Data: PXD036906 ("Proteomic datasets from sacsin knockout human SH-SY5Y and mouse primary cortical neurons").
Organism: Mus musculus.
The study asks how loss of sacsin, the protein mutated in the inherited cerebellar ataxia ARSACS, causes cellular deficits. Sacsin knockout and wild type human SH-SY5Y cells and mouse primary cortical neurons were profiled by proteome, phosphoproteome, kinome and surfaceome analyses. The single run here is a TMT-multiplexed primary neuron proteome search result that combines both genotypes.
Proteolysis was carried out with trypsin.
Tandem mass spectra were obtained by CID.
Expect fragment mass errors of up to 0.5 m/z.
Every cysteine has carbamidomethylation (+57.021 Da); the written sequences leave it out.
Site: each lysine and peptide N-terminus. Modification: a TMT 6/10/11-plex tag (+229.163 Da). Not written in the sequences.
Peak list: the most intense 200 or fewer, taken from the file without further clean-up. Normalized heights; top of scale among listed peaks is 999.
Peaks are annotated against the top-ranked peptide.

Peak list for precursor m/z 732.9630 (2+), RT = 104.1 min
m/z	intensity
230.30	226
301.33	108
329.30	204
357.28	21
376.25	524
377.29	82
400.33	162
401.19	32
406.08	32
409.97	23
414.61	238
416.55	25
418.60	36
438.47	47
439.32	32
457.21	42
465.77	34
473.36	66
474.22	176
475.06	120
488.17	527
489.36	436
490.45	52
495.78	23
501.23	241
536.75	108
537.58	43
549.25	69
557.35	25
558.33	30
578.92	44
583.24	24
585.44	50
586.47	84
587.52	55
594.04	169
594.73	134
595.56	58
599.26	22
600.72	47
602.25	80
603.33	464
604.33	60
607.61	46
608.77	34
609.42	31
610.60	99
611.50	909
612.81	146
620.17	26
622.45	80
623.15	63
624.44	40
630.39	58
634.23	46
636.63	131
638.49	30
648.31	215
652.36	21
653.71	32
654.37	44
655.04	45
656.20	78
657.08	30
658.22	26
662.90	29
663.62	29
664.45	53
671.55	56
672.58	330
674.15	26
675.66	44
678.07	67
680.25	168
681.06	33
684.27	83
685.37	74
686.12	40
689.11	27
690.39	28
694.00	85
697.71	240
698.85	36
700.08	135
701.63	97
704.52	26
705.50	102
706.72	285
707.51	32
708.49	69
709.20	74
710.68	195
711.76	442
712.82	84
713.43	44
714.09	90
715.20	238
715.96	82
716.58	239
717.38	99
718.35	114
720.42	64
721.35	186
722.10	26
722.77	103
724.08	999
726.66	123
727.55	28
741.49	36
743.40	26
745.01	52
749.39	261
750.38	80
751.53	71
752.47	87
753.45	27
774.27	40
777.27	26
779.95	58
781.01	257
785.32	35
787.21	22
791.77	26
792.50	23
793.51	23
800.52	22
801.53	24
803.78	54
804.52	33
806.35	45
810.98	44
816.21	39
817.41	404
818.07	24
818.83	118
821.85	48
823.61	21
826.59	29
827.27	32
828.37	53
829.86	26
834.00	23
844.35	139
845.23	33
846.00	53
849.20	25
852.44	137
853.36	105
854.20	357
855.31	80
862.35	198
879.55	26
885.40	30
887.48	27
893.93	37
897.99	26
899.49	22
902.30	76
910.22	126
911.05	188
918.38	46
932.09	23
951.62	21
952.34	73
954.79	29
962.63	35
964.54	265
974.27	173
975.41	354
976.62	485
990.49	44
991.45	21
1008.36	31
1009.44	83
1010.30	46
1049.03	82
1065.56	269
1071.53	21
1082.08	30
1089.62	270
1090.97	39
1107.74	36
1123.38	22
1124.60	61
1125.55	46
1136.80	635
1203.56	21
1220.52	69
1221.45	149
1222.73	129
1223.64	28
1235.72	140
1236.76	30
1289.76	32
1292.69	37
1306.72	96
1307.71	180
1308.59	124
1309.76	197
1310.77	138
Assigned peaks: y_1 +K 376.25, y_2 +I 489.36, y_3 +N 603.33, y_4 +I 716.58, y_5 +T 817.41, y_6 +F 964.54, y_7 +T 1065.56, y_8 +A 1136.80, b_1 +V 329.30, b_2 +A 400.33, b_3 +T 501.23, b_4 +F 648.31, b_5 +T 749.39, b_7 +IN 976.62, b_8 +I 1089.62, y_5-NH3 800.52, b_4-H2O 630.39, a_3 473.36, prec-H2O++ 724.08, y_1 iso1 377.29, b_2 iso1 401.19, y_2 iso1 490.45, y_3 iso1 604.33, b_5 iso1 750.38
Matches:
- VATFTINIK - 99%
Calculated mass: 1463.9117 Da | Bond coverage: 8 of 8 | Protein match: Trafficking protein particle complex subunit 9 (Trappc9, Q3U0M1) | Taxon: Mus musculus | Precursor neutral mass: 1463.911 Da